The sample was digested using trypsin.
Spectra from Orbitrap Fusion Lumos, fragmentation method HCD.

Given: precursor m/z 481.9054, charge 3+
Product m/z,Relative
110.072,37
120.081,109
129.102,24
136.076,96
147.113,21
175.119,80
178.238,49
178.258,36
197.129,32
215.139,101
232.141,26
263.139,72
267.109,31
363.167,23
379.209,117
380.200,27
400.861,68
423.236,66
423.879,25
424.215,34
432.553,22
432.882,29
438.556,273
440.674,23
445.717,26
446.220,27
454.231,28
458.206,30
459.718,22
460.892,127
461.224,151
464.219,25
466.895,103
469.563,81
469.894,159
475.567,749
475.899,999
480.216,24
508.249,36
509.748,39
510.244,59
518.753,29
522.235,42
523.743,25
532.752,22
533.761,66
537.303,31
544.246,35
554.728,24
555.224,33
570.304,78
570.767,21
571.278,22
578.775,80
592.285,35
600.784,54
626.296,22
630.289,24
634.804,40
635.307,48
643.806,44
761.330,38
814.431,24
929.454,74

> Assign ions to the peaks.
y1 at 175.119 | y3 at 423.236 | y4 at 570.304 | y6 at 814.431 | y7 at 929.454 | y8++ at 533.761 | b2 at 215.139 | b5 at 630.289 | b6 at 761.330 | b10++ at 635.307 | b2-H2O at 197.129 | b10-H2O++ at 626.296 | imm(H) at 110.072 | imm(F) at 120.081 | imm(Y) at 136.076

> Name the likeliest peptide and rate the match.
LTYHDMLFTFR (90%)